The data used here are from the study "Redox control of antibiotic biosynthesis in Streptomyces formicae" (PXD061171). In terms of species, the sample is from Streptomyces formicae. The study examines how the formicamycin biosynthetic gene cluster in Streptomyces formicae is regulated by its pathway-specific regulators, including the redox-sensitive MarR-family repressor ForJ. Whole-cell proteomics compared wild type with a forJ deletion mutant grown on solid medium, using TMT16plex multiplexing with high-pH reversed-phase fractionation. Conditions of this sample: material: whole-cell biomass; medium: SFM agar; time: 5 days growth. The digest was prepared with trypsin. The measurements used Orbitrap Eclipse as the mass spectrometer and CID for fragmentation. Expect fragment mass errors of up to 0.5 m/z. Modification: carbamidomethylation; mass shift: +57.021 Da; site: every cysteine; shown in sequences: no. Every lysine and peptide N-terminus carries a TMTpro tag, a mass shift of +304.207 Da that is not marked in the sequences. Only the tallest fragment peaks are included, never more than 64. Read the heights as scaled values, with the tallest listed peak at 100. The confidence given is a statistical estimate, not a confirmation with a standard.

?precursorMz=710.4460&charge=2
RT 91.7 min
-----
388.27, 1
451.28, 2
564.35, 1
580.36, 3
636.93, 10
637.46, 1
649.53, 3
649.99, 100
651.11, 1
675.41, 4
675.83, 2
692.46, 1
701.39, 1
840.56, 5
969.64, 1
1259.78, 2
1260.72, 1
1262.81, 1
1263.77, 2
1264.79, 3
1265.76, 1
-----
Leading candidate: FASFLVK
Certainty: tentative, 60%
Fragment annotation: y1 451.28 | b6 969.64